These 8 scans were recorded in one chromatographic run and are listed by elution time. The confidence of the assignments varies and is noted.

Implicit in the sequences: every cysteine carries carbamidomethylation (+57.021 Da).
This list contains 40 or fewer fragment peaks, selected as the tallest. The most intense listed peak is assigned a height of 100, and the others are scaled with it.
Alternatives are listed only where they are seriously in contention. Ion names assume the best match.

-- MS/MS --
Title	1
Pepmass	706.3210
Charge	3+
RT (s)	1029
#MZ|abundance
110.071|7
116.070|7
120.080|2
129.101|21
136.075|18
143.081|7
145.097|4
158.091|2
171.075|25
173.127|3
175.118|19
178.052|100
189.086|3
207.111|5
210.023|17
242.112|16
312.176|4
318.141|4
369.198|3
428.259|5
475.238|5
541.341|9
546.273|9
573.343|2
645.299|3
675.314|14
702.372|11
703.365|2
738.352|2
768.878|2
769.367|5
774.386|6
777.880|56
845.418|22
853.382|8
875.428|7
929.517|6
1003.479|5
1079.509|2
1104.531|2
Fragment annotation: 175.118 is y1, 312.176 is y2, 475.238 is y3, 546.273 is y4, 675.314 is y5, 774.386 is y6, 875.428 is y7, 1003.479 is y8, 1104.531 is y9, 189.086 is b2, 158.091 is y1-NH3, 171.075 is b2-H2O, 242.112 is b3-H2O, 110.071 is H immonium, 136.075 is Y immonium
Likeliest peptide: STAYTATDNSTQTVEAYHR selected as M+1
Assignment confidence: 0.98
Formula: C88H134N26O35; Cleavages seen: 10 of 18; From protein: histidine kinase (cvnA1, O86525)

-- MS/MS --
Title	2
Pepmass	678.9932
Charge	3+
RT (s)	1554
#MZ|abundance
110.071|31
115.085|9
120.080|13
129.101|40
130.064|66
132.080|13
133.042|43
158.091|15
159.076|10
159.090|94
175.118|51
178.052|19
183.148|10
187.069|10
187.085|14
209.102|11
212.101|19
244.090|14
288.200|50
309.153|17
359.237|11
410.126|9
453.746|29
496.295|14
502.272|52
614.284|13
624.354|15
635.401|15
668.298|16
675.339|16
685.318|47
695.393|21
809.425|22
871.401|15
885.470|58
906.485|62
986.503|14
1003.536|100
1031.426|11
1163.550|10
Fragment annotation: 175.118 is y1, 288.200 is y2, 359.237 is y3, 496.295 is y4, 624.354 is y5, 695.393 is y6, 809.425 is y7, 906.485 is y8, 453.746 is y8++, 1003.536 is y9, 502.272 is y9++, 1163.550 is y10, 614.284 is b6, 685.318 is b7, 871.401 is b8, 1031.426 is b9, 158.091 is y1-NH3, 986.503 is y9-NH3, 120.080 is b3-H2O++, 668.298 is b7-NH3, 209.102 is int(HA), 212.101 is int(PN), 244.090 is int(NE), 309.153 is int(PPN), 110.071 is H immonium, 133.042 is C(cam) immonium, 159.090 is W immonium
Likeliest peptide: KAGNENAWCPPNAQHALR selected as M+1
Assignment confidence: 0.99
Formula: C86H132N30O26S; Cleavages seen: 12 of 17; From protein: Oxidoreductase (SCO3092, Q8CJX7)

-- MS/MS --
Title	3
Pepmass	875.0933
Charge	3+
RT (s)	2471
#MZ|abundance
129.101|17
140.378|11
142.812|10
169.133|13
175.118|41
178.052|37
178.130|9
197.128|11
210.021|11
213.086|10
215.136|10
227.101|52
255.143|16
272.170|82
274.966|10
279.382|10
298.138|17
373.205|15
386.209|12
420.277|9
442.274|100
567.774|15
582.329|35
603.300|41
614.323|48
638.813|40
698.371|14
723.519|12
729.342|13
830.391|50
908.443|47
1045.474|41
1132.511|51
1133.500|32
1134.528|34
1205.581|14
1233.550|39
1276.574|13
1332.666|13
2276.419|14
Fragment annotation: 175.118 is y1, 272.170 is y2, 442.274 is y4, 614.323 is y6, 729.342 is y7, 830.391 is y8, 1045.474 is y10, 1132.511 is y11, 1233.550 is y12, 386.209 is b4, 582.329 is b6, 908.443 is b10, 1134.528 is b12, 567.774 is b12++, 1205.581 is b13, 603.300 is b13++, 638.813 is b14++, 255.143 is y2-NH3, 169.133 is int(PV-CO), 197.128 is int(PV), 213.086 is int(PD), 215.136 is int(LT), 227.101 is int(PE), 298.138 is int(PEA), 373.205 is int(ALTS)
Likeliest peptide: GTARPVPDGGPEAALTSSQTDGDGLPR selected as M+1
Assignment confidence: 0.99
Formula: C108H176N34O42; Cleavages seen: 15 of 26; From protein: histidine kinase (cvnA13, Q9ADJ6)

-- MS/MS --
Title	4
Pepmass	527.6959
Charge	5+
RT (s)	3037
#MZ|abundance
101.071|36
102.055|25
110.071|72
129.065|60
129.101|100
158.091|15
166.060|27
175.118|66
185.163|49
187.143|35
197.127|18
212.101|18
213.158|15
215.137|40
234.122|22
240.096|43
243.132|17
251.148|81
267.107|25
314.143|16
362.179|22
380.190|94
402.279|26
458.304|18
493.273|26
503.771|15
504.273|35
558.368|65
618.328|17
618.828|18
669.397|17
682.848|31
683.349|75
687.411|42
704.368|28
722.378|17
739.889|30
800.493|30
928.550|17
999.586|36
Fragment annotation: 175.118 is y1, 402.279 is y3, 558.368 is y5, 687.411 is y6, 800.493 is y7, 928.550 is y8, 999.586 is y9, 251.148 is b2, 380.190 is b3, 493.273 is b4, 722.378 is b6, 158.091 is y1-NH3, 669.397 is y6-H2O, 362.179 is b3-H2O, 704.368 is b6-H2O, 187.143 is int(TI-CO), 197.127 is int(TI-H2O), 215.137 is int(TI), 243.132 is int(EI), 267.107 is int(HE), 314.143 is int(QAN), 101.071 is Q immonium, 102.055 is E immonium, 110.071 is H immonium
Likeliest peptide: IHEIQTIEQANQVKAQLEGVKVR selected as M+3
Assignment confidence: 0.95
Formula: C114H195N35O36; Cleavages seen: 11 of 22; From protein: Large ribosomal subunit protein bL9 (rplI, Q9X8U5)

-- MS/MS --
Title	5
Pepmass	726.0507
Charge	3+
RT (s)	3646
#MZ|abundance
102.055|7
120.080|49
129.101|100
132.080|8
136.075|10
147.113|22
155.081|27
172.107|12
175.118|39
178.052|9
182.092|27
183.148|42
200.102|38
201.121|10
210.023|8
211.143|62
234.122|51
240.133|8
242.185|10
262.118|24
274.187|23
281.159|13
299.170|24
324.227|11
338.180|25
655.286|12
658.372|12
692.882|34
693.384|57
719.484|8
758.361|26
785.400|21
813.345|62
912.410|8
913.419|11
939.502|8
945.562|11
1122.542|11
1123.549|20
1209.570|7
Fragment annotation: 175.118 is y1, 338.180 is y2, 655.286 is y5, 813.345 is y7, 912.410 is y8, 1122.542 is y10, 1209.570 is y11, 200.102 is b2, 299.170 is b3, 182.092 is b2-H2O, 281.159 is b3-H2O, 172.107 is a2, 324.227 is int(PLI), 102.055 is E immonium, 136.075 is Y immonium, 913.419 is y8 13C, 1123.549 is y10 13C
Likeliest peptide: QAVPLIKSESPLVGTGMEYR selected as M+1
Assignment confidence: 0.90
Formula: C96H159N25O30S; Cleavages seen: 9 of 19; From protein: DNA-directed RNA polymerase subunit beta (rpoB, Q9L0L0)

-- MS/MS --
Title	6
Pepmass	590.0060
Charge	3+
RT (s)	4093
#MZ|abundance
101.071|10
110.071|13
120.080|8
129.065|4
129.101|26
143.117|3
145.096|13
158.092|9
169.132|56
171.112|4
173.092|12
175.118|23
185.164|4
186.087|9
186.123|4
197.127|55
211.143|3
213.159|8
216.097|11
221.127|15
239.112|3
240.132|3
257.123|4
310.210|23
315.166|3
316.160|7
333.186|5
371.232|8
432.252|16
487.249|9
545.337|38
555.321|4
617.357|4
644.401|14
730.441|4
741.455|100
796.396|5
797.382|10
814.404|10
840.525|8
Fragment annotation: 175.118 is y1, 333.186 is y3, 432.252 is y4, 545.337 is y5, 644.401 is y6, 741.455 is y7, 371.232 is y7++, 840.525 is y8, 173.092 is b2, 487.249 is b5, 814.404 is b9, 158.092 is y1-NH3, 316.160 is y3-NH3, 796.396 is b9-H2O, 797.382 is b9-NH3, 145.096 is a2, 129.065 is int(AG), 143.117 is int(VA-CO), 169.132 is int(VP-CO), 171.112 is int(VA), 185.164 is int(LV-CO), 186.087 is int(GQ), 197.127 is int(VP), 213.159 is int(LV), 216.097 is int(TN), 257.123 is int(AGQ), 310.210 is int(LVP), 315.166 is int(TNV), 101.071 is Q immonium
Likeliest peptide: TATNVAGQALVPVIVSAR selected as M+1
Assignment confidence: 0.99
Formula: C77H135N23O24; Cleavages seen: 10 of 17; From protein: Proton transport protein (SCO4498, Q9L0U6)

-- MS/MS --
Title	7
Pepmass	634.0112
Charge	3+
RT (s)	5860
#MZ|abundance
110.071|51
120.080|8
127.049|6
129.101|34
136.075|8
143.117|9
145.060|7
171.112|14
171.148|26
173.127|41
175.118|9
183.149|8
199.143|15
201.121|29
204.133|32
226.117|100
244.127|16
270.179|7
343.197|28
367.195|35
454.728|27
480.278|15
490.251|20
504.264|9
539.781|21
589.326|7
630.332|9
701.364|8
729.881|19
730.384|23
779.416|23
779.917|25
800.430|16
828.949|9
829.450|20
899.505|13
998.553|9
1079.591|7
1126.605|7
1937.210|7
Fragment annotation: 204.133 is y2, 367.195 is y3, 480.278 is y4, 729.881 is y13++, 779.416 is y14++, 828.949 is y15++, 145.060 is b1, 244.127 is b2, 343.197 is b3, 129.101 is y1-H2O, 226.117 is b2-H2O, 143.117 is int(VA-CO), 171.112 is int(VA), 171.148 is int(VV-CO), 173.127 is int(VT-CO), 199.143 is int(VV), 201.121 is int(VT), 270.179 is int(VVA), 110.071 is H immonium, 136.075 is Y immonium, 730.384 is y13++ 13C, 779.917 is y14++ 13C
Likeliest peptide: [Carbamyl]-TVVVAVEDRVTHALYGK
Assignment confidence: 0.40
Could also be: something else 0.60

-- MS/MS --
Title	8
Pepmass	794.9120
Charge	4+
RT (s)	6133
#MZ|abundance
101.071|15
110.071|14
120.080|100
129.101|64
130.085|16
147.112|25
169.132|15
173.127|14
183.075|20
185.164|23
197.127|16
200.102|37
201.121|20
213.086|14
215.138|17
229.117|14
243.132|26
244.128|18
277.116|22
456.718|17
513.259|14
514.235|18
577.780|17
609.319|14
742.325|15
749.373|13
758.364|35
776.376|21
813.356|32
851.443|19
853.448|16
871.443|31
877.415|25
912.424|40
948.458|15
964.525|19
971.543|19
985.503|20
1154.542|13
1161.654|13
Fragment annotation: 147.112 is y1, 749.373 is y6, 985.503 is y8, 244.128 is b3, 129.101 is y1-H2O, 130.085 is y1-NH3, 110.071 is H immonium, 120.080 is F immonium
Likeliest peptide: SGVVSSIVNFGAFVDLGGVDGLVHVSELSWK selected as M+2
Assignment confidence: 0.40
Could also be: SGVVSSIVN[Deamidated]FGAFVDLGGVDGLVHVSELSWK selected as M+1 0.20; something else 0.40
Either deamidation, or the instrument picked a heavier isotope.

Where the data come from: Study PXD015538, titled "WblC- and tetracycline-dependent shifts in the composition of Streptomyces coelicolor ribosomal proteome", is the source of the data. The sample derives from Streptomyces coelicolor A3(2). Conditions of this sample: strain: A3(2); material: 70S ribosome fraction; genotype: wild type; treatment: untreated. Cleaved with trypsin. Mass spectrometer Q Exactive, fragmentation HCD.